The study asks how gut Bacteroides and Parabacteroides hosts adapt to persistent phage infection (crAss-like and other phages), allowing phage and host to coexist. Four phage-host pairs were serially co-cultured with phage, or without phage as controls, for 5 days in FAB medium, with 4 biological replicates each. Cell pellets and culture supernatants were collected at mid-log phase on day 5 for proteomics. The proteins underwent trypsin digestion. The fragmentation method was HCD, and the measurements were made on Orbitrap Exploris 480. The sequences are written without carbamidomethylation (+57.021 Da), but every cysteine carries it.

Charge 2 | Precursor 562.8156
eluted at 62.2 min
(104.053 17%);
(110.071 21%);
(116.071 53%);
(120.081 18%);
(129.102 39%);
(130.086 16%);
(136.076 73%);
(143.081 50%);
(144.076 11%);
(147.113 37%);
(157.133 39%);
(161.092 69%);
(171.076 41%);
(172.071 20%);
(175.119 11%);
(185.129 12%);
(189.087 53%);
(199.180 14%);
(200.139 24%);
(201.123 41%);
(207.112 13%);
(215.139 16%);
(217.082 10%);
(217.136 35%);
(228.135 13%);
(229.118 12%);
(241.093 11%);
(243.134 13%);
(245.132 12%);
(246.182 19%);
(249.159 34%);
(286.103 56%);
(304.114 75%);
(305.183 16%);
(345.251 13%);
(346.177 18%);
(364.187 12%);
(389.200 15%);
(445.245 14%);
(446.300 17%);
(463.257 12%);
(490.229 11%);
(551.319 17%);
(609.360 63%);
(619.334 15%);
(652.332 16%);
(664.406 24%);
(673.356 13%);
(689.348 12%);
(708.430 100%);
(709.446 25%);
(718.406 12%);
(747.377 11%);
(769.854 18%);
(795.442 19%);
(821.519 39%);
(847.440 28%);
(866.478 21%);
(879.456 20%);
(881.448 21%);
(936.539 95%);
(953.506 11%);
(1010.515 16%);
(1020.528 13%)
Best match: STDIVYTVVK
Assignment confidence: firm, 99%
Formula: C51H85N11O17
Precursor error: +3.7 ppm
Cleavages seen: 8 of 9
Annotated peaks: y1-H2O at 129.10; y1-NH3 at 130.09; immonium Y at 136.08; y1 at 147.11; a2 at 161.09; b2-H2O at 171.08; b2 at 189.09; internal-TV at 201.12; internal-TD at 217.08; internal-DI at 229.12; y2 at 246.18; b3-H2O at 286.10; b3 at 304.11; y5^2+ at 305.18; y3 at 345.25; internal-VYT-H2O at 346.18; internal-VYT at 364.19; y4 at 446.30; internal-VYTV at 463.26; y5 at 609.36; y6 at 708.43; y7 at 821.52; b8 at 879.46; y8 at 936.54
Probably co-isolated: NGSAMLFVSAK (2+), giving b2 at 172.07; y5 at 551.32; y6 at 664.41; y7 at 795.44; y8 at 866.48